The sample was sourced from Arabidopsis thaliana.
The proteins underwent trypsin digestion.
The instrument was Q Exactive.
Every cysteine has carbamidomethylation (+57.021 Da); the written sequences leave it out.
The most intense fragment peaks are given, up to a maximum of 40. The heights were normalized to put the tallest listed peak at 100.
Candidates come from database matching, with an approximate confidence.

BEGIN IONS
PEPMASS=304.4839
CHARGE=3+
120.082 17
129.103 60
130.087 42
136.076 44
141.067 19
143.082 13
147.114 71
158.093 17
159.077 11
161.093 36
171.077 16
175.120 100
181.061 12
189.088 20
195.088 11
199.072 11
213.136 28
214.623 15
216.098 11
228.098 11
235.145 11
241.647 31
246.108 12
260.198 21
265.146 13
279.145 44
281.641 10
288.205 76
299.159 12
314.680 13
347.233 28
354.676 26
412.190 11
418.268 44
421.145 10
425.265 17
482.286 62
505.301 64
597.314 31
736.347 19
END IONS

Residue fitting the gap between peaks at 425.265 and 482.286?
Gap of 57.021 observed, consistent with residue mass 57.021 for glycine (G).

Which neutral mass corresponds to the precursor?
From (m/z − 1.00728) × 3 we get 910.430 Da.

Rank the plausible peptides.
ANEDGHIR
Match probability: 99%

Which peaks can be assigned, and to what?
a2 = 158.093, y1 = 175.120, y3++ = 213.136, y4++ = 241.647, y2 = 288.205, y5++ = 299.159, y6-H2O++ = 354.676, y7-NH3++ = 412.190, y3 = 425.265, y4 = 482.286, y5 = 597.314

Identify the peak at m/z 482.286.
At m/z 482.286: y4, corresponding to the last 4 residues (GHIR), charge 1+.